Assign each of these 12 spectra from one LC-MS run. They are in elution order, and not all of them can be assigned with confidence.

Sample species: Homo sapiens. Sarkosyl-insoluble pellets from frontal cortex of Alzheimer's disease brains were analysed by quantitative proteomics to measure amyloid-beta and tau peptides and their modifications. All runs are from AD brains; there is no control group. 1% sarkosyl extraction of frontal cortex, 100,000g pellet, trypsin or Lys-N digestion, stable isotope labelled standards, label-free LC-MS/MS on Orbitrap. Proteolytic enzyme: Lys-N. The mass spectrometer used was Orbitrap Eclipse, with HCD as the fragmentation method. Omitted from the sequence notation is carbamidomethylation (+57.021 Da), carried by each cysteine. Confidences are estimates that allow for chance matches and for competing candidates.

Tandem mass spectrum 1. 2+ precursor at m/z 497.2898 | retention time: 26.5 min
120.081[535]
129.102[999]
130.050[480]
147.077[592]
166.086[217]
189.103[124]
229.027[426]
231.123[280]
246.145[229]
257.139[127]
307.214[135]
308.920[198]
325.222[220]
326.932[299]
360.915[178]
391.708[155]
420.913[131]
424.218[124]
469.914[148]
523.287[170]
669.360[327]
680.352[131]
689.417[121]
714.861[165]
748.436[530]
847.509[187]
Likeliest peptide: KPVPPTQVQ
Certainty: 0.90
Interpreted peaks: 147.077 = y(1), 246.145 = y(2), 669.360 = y(6), 325.222 = b(3), 748.436 = b(7), 847.509 = b(8), 130.050 = y(1)-NH3, 307.214 = b(3)-H2O, 424.218 = internal PPTQ, 523.287 = internal PPTQV

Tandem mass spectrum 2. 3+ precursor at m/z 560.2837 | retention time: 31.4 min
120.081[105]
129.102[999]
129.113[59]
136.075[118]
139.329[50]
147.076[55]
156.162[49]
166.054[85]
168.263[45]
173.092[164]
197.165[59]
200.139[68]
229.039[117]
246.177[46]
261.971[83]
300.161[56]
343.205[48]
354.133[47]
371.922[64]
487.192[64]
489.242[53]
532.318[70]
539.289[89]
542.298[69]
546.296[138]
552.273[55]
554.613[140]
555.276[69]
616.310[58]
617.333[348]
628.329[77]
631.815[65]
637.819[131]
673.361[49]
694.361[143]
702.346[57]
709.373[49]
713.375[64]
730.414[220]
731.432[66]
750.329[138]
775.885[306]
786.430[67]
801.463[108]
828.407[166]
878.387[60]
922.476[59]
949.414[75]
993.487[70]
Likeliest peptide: KFDETEQALANERK
Certainty: 0.99
Interpreted peaks: 546.296 = y(4), 617.333 = y(5), 730.414 = y(6), 801.463 = y(7), 702.346 = y(12)(2+), 775.885 = y(13)(2+), 750.329 = b(6), 878.387 = b(7), 949.414 = b(8), 129.102 = y(1)-H2O, 300.161 = y(5)-H2O(2+), 554.613 = p-NH3(3+), 120.081 = F immonium, 129.113 = R immonium

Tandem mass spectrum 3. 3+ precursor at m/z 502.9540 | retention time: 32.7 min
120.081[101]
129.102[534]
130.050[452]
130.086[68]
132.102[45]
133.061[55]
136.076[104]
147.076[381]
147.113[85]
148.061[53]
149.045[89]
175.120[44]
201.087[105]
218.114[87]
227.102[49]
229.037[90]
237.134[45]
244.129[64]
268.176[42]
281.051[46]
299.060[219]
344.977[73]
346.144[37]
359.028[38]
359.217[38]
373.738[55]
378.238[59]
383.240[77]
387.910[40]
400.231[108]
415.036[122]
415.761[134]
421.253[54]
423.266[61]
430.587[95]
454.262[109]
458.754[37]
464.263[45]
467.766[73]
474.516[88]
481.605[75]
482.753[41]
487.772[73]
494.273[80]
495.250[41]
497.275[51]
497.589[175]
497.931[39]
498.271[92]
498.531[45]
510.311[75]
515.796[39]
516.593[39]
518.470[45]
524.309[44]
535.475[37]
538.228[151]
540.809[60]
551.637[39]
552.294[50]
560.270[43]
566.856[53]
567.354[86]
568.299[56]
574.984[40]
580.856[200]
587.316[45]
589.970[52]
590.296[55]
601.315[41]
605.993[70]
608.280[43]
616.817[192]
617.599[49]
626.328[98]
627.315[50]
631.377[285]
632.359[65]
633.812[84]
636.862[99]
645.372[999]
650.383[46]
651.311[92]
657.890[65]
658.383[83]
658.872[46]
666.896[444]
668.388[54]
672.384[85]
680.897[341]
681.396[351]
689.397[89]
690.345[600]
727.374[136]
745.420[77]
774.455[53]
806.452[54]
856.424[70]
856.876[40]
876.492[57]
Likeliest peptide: KRDHQLRLLEAQ
Certainty: 0.99
Interpreted peaks: 147.076 = y(1), 218.114 = y(2), 400.231 = b(3), 467.766 = b(7)(2+), 524.309 = b(8)(2+), 580.856 = b(9)(2+), 645.372 = b(10)(2+), 680.897 = b(11)(2+), 130.050 = y(1)-NH3, 201.087 = y(2)-NH3, 268.176 = b(2)-NH3, 515.796 = b(8)-NH3(2+), 636.862 = b(10)-NH3(2+), 672.384 = b(11)-NH3(2+), 497.275 = p-NH3(3+), 681.396 = b(11)(2+) 13C
Probably co-isolated: KM(ox)FDLETNEHVK [z=3] - 147.113 = y(1), 383.240 = y(3), 538.228 = b(4), 626.328 = y(5), 727.374 = y(6)

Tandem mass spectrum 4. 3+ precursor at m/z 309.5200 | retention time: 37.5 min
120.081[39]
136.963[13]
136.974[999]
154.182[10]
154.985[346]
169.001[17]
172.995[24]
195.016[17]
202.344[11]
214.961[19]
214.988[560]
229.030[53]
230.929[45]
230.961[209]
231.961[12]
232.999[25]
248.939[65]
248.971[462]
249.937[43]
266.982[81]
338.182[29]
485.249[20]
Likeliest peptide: KVLTFYR
Certainty: 0.70
Lower-ranked matches: something else (0.30)
Interpreted peaks: 338.182 = y(2), 485.249 = y(3), 120.081 = F immonium

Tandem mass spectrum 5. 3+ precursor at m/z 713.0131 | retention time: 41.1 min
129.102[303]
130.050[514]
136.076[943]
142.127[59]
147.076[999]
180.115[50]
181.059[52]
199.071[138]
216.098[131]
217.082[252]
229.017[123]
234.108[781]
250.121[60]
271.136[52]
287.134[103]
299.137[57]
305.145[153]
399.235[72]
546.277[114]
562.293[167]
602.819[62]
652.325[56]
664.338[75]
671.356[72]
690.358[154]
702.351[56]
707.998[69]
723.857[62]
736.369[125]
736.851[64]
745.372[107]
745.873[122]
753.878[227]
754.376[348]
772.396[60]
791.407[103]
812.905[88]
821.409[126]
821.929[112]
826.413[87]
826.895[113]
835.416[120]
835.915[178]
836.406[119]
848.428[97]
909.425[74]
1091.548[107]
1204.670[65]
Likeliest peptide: KAQAYQTGKDISTNYYASQ
Certainty: 0.99
Interpreted peaks: 147.076 = y(1), 234.108 = y(2), 305.145 = y(3), 399.235 = b(4), 562.293 = b(5), 690.358 = b(6), 791.407 = b(7), 848.428 = b(8), 1091.548 = b(10), 546.277 = b(10)(2+), 602.819 = b(11)(2+), 753.878 = b(14)(2+), 835.416 = b(15)(2+), 130.050 = y(1)-NH3, 216.098 = y(2)-H2O, 217.082 = y(2)-NH3, 287.134 = y(3)-H2O, 745.372 = b(14)-NH3(2+), 826.413 = b(15)-H2O(2+), 826.895 = b(15)-NH3(2+), 136.076 = Y immonium, 745.873 = b(14)-NH3(2+) 13C, 754.376 = b(14)(2+) 13C, 835.915 = b(15)(2+) 13C

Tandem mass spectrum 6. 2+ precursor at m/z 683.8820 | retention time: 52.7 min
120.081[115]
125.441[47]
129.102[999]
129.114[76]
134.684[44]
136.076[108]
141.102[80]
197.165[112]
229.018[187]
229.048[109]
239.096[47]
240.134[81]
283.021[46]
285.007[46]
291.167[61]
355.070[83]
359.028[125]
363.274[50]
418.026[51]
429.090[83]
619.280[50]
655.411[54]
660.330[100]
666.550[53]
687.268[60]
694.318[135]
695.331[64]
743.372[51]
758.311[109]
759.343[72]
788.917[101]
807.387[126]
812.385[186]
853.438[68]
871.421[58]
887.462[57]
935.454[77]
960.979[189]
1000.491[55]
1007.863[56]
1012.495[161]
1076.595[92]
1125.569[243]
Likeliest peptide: KIISIFSGTEKGS
Certainty: 0.90
Interpreted peaks: 291.167 = y(3), 812.385 = y(8), 1012.495 = y(10), 1125.569 = y(11), 1076.595 = b(10), 120.081 = F immonium

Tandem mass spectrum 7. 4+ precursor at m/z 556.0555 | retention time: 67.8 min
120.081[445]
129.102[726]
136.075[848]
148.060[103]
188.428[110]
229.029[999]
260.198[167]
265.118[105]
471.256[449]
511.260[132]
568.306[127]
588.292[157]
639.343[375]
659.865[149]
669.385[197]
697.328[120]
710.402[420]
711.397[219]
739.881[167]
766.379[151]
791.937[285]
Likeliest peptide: KQVDPAYTGRVGASEAALFLK
Certainty: 0.90
Interpreted peaks: 260.198 = y(2), 659.865 = y(13)(2+), 710.402 = y(14)(2+), 791.937 = y(15)(2+), 471.256 = b(4), 568.306 = b(5), 639.343 = b(6), 129.102 = y(1)-H2O, 120.081 = b(2)-H2O(2+), 265.118 = internal YT, 136.075 = Y immonium

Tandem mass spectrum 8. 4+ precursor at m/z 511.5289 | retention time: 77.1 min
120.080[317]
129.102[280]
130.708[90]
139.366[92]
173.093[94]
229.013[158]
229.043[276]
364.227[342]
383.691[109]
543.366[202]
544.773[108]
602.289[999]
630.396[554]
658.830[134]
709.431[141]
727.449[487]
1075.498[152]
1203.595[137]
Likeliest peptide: KEQRLNFGDDIPSALRIA
Certainty: 0.90
Interpreted peaks: 543.366 = y(5), 630.396 = y(6), 727.449 = y(7), 364.227 = y(7)(2+), 544.773 = b(9)(2+), 1203.595 = b(10), 602.289 = b(10)(2+), 658.830 = b(11)(2+), 709.431 = y(7)-H2O, 120.080 = F immonium

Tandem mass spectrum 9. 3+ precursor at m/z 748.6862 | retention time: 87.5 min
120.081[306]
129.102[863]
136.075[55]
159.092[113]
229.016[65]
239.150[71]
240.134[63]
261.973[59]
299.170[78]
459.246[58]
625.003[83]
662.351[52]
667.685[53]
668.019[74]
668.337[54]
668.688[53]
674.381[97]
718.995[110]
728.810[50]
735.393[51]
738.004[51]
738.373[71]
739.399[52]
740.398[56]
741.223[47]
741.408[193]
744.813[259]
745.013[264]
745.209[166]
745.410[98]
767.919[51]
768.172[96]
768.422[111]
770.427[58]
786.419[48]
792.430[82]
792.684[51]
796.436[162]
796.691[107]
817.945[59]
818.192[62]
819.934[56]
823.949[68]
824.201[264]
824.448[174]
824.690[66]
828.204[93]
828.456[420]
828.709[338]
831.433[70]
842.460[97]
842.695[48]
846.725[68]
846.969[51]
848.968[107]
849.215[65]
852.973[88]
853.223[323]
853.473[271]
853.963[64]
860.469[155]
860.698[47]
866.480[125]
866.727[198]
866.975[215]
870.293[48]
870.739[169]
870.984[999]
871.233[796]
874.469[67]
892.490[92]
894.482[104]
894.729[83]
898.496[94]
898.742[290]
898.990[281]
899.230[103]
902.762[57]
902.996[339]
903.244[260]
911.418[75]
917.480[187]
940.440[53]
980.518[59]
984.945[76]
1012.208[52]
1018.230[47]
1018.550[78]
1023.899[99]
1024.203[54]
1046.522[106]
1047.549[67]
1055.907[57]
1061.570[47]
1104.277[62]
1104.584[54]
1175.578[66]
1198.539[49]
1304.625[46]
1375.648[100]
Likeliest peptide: KFFWEMAEEEGWIREKE
Certainty: 0.90
Interpreted peaks: 674.381 = y(5), 860.469 = y(6), 917.480 = y(7), 459.246 = y(7)(2+), 1046.522 = y(8), 1175.578 = y(9), 1304.625 = y(10), 1375.648 = y(11), 911.418 = y(14)(2+), 738.373 = b(5), 940.440 = b(7), 1198.539 = b(9), 984.945 = b(15)(2+), 842.460 = y(6)-H2O, 120.081 = F immonium, 159.092 = W immonium

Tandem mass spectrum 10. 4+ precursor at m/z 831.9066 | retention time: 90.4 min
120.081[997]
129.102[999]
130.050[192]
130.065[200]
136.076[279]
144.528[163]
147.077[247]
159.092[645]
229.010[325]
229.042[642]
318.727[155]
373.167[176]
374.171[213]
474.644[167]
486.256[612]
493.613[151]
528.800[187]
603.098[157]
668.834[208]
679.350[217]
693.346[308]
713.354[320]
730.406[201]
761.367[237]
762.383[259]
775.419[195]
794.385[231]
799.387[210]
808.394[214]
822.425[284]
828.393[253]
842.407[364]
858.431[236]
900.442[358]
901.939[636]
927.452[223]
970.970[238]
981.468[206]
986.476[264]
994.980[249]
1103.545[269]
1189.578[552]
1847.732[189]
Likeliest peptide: KEDIPSEKSEEITTGSAWFSFLESHNKLD
Certainty: 0.90
Interpreted peaks: 713.354 = y(6), 842.407 = y(7), 1189.578 = y(10), 668.834 = y(11)(2+), 373.167 = b(3), 486.256 = b(4), 799.387 = b(7), 693.346 = b(12)(2+), 794.385 = b(14)(2+), 901.939 = b(17)(2+), 994.980 = b(18)(2+), 828.393 = b(22)(3+), 900.442 = b(24)(3+), 986.476 = b(18)-NH3(2+), 120.081 = F immonium, 159.092 = W immonium

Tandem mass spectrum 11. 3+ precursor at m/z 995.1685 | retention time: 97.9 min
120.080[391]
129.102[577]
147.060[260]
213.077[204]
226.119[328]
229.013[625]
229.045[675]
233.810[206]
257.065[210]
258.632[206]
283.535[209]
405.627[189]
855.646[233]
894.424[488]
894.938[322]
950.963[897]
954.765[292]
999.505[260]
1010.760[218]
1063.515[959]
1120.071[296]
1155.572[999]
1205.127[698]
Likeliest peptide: KLQDAFSSIGQSCHLDLPQIAVVGGQSAG
Certainty: 0.90
Interpreted peaks: 894.424 = b(16)(2+), 950.963 = b(17)(2+), 999.505 = b(18)(2+), 1063.515 = b(19)(2+), 1120.071 = b(20)(2+), 1155.572 = b(21)(2+), 1205.127 = b(22)(2+), 226.119 = internal PQ, 120.080 = F immonium

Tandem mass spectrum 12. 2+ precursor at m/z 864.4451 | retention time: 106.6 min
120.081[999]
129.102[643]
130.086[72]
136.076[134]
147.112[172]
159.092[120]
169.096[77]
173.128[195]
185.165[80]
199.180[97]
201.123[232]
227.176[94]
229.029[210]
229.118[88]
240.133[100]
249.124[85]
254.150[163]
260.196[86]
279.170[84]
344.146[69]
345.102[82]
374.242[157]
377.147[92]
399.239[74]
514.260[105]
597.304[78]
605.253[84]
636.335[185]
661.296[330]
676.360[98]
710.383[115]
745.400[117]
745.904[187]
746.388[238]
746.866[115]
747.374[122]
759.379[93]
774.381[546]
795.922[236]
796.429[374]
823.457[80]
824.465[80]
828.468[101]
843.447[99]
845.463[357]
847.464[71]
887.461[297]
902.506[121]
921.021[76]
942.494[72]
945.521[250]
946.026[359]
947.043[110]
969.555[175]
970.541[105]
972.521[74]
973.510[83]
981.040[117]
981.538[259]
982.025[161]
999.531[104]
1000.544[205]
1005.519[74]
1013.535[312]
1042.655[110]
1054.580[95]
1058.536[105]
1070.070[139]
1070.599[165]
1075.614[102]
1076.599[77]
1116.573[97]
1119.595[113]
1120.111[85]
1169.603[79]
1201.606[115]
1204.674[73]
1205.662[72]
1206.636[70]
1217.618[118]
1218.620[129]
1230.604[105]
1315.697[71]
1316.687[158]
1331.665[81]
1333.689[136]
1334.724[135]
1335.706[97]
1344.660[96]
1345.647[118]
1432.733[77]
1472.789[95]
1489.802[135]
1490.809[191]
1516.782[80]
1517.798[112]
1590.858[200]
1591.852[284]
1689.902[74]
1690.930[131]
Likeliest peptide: KVNEMIIGGGMAFTFL
Certainty: 0.90
Interpreted peaks: 279.170 = y(2), 828.468 = b(7), 999.531 = b(10), 1201.606 = b(12), 120.081 = F immonium
Probably co-isolated: KQAADM(ox)ILLDDNFASIVTGVEEGRLIFDNLK [z=4] - 147.112 = y(1), 260.196 = y(2), 374.242 = y(3), 514.260 = b(5), 636.335 = y(5), 661.296 = b(6), 774.381 = b(7), 887.461 = b(8), 1000.544 = b(9), 1204.674 = y(10), 1230.604 = b(11), 1489.802 = y(13), 1590.858 = y(14)